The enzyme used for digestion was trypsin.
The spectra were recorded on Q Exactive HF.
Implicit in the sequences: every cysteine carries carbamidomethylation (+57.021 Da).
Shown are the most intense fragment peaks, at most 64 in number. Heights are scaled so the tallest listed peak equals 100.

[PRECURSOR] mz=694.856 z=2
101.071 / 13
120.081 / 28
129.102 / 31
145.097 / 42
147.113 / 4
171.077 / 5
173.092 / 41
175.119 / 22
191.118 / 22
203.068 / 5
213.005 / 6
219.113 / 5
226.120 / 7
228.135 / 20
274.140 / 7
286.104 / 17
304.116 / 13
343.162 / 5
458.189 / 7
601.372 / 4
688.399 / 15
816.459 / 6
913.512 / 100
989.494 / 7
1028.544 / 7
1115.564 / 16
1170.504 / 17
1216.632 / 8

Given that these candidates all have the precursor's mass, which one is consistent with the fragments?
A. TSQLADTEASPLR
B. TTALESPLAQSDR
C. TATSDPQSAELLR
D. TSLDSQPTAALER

Answer: C
Totals of matched b and y ions: 1 for A, 3 for B, 10 for C and 1 for D.

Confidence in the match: 0.99
Peak identities: immonium Q 101.071, a2 145.097, b2 173.092, y1 175.119, SD internal 203.068, PQ internal 226.120, b3 274.140, TSD-H2O internal 286.104, TSD internal 304.116, b4-H2O 343.162, b5-H2O 458.189, y5 601.372, y6 688.399, y7 816.459, y8 913.512, y9 1028.544, y10 1115.564, y11 1216.632